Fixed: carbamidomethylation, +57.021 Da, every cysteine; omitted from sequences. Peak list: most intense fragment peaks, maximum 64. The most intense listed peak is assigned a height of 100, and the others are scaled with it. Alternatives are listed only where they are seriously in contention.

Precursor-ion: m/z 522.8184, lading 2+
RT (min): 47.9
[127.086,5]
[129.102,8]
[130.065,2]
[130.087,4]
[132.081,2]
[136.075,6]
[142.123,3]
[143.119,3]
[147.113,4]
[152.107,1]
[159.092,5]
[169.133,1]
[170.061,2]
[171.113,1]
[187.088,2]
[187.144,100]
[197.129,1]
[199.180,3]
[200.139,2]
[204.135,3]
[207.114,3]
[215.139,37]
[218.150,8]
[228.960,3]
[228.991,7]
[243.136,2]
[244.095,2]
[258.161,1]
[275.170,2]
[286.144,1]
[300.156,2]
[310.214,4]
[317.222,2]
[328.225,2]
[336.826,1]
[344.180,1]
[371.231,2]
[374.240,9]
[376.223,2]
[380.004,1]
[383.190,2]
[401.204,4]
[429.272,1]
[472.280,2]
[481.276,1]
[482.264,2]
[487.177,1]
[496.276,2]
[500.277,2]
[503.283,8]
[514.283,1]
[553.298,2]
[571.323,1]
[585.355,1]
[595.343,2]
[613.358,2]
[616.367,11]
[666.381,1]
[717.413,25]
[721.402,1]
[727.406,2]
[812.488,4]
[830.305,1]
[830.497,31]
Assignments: no ion series assigned
Suggested sequence: unidentified

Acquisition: Conditions of this sample: organism: Metallosphaera javensis; material: whole cells; treatment: none (host monoculture). Protease: trypsin. Instrument: Orbitrap Exploris 480, HCD.